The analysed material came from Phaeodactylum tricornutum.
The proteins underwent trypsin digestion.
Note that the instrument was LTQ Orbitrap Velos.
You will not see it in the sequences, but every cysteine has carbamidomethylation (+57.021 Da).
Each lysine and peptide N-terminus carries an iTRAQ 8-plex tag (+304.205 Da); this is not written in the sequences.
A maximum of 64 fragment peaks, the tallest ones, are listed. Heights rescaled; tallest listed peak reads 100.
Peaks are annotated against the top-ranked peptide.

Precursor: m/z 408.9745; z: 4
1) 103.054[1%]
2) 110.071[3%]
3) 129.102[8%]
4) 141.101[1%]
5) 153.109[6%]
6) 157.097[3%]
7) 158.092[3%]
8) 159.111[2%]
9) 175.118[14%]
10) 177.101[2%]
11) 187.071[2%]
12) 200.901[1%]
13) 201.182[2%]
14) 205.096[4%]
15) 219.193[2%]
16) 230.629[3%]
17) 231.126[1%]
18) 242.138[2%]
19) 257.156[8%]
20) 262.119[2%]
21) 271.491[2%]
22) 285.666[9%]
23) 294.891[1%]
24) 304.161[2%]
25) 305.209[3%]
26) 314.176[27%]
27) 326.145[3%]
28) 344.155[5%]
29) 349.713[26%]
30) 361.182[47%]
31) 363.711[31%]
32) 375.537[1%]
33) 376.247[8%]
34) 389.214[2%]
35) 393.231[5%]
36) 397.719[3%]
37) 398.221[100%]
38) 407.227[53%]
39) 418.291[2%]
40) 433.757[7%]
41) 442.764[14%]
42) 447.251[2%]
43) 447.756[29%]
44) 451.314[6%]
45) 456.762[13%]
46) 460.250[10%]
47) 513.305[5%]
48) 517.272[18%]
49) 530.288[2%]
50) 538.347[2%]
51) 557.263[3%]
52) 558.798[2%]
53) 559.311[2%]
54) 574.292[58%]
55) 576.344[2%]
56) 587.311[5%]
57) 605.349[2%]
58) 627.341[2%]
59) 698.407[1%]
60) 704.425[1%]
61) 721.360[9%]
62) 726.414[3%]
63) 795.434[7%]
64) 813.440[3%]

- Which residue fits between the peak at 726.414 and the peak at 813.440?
  The spacing comes out at 87.026. That corresponds to serine (S), residue mass 87.032.

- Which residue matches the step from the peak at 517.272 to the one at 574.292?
  A residue mass of 57.021, that of glycine (G), matches the observed gap of 57.020.

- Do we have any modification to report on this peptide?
  No modification to report.

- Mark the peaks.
  175.12 y1, 304.16 y2, 361.18 y3, 460.25 y4, 230.63 y4++, 517.27 y5, 574.29 y6, 721.36 y7, 376.25 b1, 513.31 b2, 257.16 b2++, 285.67 b3++, 627.34 b4, 314.18 b4++, 726.41 b5, 363.71 b5++, 813.44 b6, 407.23 b6++, 456.76 b7++, 530.29 b8++, 558.80 b9++, 587.31 b10++, 158.09 y1-NH3, 344.16 y3-NH3, 557.26 y6-NH3, 795.43 b6-H2O, 398.22 b6-H2O++, 447.76 b7-H2O++, 129.10 GV-CO internal, 157.10 GV internal, 177.10 FG-CO internal, 187.07 GE internal, 205.10 FG internal, 262.12 FGG internal, 110.07 immonium H, 305.21 cleaved tag

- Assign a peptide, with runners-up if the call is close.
  AHGGVSVFGGVGER
Match confidence: 99%

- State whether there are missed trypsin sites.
  The peptide contains none.

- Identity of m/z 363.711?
  The peak at m/z 363.711 belongs to b5++, i.e. the first 5 residues (AHGGV), charge 2+.